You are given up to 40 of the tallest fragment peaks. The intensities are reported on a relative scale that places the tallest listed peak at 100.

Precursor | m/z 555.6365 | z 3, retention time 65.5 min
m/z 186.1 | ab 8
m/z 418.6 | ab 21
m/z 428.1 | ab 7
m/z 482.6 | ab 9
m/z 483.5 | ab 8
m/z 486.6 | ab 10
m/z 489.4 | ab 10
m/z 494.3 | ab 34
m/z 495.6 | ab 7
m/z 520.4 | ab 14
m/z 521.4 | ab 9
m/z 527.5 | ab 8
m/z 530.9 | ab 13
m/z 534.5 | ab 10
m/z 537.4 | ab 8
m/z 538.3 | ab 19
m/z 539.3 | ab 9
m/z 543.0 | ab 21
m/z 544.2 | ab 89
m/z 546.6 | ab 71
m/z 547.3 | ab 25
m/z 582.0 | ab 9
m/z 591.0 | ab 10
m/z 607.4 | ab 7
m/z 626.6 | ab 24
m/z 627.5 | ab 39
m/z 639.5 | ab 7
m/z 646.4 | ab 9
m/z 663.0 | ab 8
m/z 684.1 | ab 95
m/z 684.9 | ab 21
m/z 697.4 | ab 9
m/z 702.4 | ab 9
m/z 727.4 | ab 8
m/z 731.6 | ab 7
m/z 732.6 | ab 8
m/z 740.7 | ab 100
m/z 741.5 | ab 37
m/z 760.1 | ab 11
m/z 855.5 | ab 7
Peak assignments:
489.4 → y4
626.6 → y5 +H
697.4 → y6 +A
534.5 → y9^2 +KEI
591.0 → y10^2 +L
684.1 → y12^2 +GE
740.7 → y13^2 +L
494.3 → y13^3
186.1 → b2 +GQ
855.5 → b8
428.1 → b8^2
520.4 → b10^2 +IA
760.1 → b14^2
582.0 → y10-18^2
731.6 → y13-18^2
646.4 → b12^2 or y11-18^2
Proposed peptides:
* GQLGELKEIAHDNIK: almost certain, 99%
Elemental formula: C72H121N21O24 | Mass error: -1.0 ppm | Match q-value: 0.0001 | Protein's organism: Magallana gigas | Residues the ladder does not order: G1-Q2, G4-E5, K7-E8, D12-I14

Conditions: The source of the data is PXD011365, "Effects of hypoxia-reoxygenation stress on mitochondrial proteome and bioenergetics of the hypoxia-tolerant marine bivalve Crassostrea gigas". organism=Magallana gigas. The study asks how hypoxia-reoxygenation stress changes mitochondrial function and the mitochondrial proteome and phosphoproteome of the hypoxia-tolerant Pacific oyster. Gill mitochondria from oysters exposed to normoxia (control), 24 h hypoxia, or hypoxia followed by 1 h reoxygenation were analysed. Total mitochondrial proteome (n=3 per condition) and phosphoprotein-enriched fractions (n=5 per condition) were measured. Experimental condition: material: gill mitochondria; extract: phosphoprotein-enriched mitochondrial proteins. The peptides come from proteins digested with trypsin. Fragment ions were generated by CID. Fragment m/z values are accurate only to about 0.5.